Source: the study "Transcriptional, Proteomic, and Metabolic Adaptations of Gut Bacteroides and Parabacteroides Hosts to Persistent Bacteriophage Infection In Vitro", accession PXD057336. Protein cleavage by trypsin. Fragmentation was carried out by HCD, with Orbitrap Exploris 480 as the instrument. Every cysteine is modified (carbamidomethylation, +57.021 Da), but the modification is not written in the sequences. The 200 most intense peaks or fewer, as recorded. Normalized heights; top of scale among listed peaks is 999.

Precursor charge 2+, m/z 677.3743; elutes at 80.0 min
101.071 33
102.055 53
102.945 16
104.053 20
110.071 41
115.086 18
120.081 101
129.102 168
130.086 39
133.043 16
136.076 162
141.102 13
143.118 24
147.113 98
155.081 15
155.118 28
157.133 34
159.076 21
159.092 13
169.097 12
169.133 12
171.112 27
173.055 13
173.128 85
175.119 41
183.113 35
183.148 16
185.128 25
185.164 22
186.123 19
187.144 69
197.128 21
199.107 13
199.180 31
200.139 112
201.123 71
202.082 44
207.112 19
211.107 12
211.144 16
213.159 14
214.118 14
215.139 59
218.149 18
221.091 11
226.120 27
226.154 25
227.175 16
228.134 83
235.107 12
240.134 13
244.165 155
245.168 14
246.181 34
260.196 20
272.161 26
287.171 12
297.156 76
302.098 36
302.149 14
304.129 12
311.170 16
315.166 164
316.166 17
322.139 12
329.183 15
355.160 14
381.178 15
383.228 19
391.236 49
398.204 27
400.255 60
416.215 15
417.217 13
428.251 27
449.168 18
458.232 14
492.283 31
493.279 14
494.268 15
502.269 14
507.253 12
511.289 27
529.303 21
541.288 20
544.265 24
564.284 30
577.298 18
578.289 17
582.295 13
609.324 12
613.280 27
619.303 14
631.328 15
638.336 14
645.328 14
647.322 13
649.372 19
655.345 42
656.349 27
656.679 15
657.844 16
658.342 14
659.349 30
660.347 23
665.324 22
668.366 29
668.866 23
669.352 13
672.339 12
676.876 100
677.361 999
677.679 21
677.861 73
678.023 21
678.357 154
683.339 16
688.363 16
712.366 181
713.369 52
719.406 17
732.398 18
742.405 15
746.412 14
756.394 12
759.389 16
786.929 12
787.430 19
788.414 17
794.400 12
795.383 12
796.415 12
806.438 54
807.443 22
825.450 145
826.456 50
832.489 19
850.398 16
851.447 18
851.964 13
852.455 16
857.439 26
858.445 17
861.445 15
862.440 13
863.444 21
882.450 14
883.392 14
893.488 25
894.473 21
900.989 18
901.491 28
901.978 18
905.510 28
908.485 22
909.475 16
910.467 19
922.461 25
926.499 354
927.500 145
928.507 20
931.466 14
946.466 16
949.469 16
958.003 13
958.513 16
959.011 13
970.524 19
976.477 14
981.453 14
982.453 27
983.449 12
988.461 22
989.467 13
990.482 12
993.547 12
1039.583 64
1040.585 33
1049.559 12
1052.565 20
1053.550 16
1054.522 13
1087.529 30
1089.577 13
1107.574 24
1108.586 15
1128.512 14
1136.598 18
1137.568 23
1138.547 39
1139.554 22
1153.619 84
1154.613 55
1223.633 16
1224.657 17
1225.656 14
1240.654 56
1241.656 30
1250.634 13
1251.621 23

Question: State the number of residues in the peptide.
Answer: It has 12 residues.

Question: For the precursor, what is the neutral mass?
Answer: Multiplying (m/z − 1.00728) by 2 gives a neutral mass of 1352.734 Da.

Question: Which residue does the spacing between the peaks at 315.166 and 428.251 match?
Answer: Gap of 113.085 observed, consistent with residue mass 113.084 for leucine or isoleucine (L/I).

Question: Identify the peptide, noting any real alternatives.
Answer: {"LSNITLGYTFPK": "99%"}

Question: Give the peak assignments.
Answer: 926.50 [y8] | 712.37 [y6] | 129.10 [y1-H2O] | 315.17 [b3] | 136.08 [immonium Y] | 244.17 [y2] | 927.50 [y8 isotope] | 825.45 [y7] | 200.14 [int NI-CO] | 120.08 [immonium F] | 147.11 [y1] | 173.13 [a2] | 1153.62 [y10] | 228.13 [int NI] | 297.16 [b3-H2O] | 201.12 [b2] | 187.14 [int IT-CO] | 1039.58 [y9] | 400.26 [a4] | 215.14 [int IT] | 1240.65 [y11] | 1154.61 [y10 isotope] | 713.37 [y6 isotope] | 826.46 [y7 isotope] | 391.24 [y3] | 202.08 [int SN] | 655.35 [y5] | 130.09 [y1-NH3] | 183.11 [b2-H2O] | 1040.59 [y9 isotope] | 492.28 [y4] | 1241.66 [y11 isotope] | 668.37 [p-H2O 2+] | 428.25 [b4] | 656.35 [y5 isotope] | 171.11 [int LG] | 511.29 [b5-H2O] | 272.16 [int TLG] | 226.15 [y2-H2O] | 143.12 [int LG-CO] | 668.87 [p-H2O 2+ isotope] | 908.49 [y8-H2O] | 529.30 [b5] | 197.13 [int IT-H2O] | 928.51 [y8 2nd isotope] | 1136.60 [y10-NH3] | 316.17 [b3 isotope] | 1223.63 [y11-NH3] | 909.48 [y8-NH3] | 311.17 [int NIT-H2O] | 329.18 [int NIT] | 416.22 [int SNIT] | 245.17 [y2 isotope] | 322.14 [int GYT] | 287.17 [a3] | 304.13 [int GYT-H2O] | 221.09 [int GY]

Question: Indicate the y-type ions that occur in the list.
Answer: y1, y2, y3, y4, y5, y6, y7, y8, y9, y10 and y11.

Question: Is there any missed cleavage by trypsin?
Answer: None present.